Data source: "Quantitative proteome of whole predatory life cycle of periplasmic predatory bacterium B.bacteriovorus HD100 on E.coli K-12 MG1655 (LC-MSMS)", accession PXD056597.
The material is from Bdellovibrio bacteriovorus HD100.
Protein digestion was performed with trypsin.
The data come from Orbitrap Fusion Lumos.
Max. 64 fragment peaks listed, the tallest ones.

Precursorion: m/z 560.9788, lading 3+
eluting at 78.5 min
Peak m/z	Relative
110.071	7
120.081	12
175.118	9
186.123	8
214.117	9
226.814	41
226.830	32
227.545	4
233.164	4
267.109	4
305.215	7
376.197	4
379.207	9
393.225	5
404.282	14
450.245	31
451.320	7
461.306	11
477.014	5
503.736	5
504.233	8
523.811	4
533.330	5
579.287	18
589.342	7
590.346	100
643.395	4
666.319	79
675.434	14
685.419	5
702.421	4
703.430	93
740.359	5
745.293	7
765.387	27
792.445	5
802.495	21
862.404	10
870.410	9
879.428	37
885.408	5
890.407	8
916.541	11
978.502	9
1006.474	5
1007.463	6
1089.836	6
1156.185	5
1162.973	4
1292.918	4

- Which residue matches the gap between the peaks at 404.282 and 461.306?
  Peak-to-peak difference 57.024; matches glycine (G), residue mass 57.021.

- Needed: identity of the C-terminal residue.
  Residue: arginine (R).

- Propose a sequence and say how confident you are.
  [TMTpro]-VGELVNVSEGFAR (99%)

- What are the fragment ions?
  120.08 imm(F); 175.12 y1; 186.12 internal VN-CO; 214.12 internal VN; 305.22 intact tag; 376.20 y3-NH3; 393.23 y3; 404.28 b1; 450.25 y4; 461.31 b2; 579.29 y5; 590.35 b3; 666.32 y6; 675.43 a4; 685.42 b4-H2O; 703.43 b4; 765.39 y7; 802.50 b5; 862.40 y8-NH3; 879.43 y8; 916.54 b6; 978.50 y9

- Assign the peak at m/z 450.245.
  m/z 450.245 = y4; the last 4 residues (GFAR), charge 1+.

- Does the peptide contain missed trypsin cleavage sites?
  No missed cleavages.